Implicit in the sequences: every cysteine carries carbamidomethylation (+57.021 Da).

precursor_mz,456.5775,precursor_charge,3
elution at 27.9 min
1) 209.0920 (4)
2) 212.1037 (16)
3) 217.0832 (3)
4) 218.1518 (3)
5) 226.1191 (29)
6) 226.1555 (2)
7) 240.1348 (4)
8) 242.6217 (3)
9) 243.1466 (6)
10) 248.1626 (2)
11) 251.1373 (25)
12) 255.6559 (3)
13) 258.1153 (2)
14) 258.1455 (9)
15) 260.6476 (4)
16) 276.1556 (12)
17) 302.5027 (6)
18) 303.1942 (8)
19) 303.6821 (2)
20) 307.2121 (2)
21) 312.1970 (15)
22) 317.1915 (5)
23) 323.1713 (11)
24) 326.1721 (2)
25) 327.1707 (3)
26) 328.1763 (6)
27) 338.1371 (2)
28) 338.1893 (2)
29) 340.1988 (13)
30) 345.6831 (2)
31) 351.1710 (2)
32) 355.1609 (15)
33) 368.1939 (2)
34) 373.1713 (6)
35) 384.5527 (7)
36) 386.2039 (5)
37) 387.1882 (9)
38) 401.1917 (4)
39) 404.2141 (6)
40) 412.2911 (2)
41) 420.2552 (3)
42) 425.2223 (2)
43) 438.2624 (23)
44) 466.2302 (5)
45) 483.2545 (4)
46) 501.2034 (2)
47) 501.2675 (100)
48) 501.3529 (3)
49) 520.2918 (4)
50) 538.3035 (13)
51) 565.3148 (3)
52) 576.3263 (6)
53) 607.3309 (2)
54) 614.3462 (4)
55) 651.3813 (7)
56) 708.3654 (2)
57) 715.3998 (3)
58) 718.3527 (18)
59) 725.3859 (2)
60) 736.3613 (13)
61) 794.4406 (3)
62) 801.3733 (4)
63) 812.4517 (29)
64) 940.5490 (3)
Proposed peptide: ESPNKPTIPQEK
ID confidence: high, 99%
PTMs: none; Molecular formula: C59H98N16O21; Monoisotopic mass: 1366.7092 Da; Intensity explained: 64%; Organism: Homo sapiens; Precursor neutral mass: 1366.711 Da; Termini: one end was not made by the enzyme; Order not shown by the fragments: E1-S2, P3-N4, E11-K12
Fragment assignments: int. PN = 212.1037, b2 = 217.0832, int. PQ = 226.1191, int. KP = 226.1555, y4-17^2 = 242.6217, int. NK = 243.1466, y4^2 = 251.1373, y2-18 = 258.1455, y2 = 276.1556, b6^2 = 327.1707, int. PNK = 340.1988, int. PQE = 355.1609, y10^3 = 384.5527, y3-18 = 386.2039, y3-17 = 387.1882, y3 = 404.2141, y4-18 = 483.2545, y4 = 501.2675, y10^2 = 576.3263, y5 = 614.3462, int. PNKPTI = 651.3813, y6 = 715.3998, b7-18 = 736.3613, y7-18 = 794.4406, y7 = 812.4517, y8 = 940.5490

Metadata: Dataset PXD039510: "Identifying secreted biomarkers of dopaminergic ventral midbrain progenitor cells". The origin of the sample is Homo sapiens. Experimental condition: method: label-free LC-MS/MS, Q Exactive HF-X. Protease for the digest: trypsin. Dissociation method: HCD.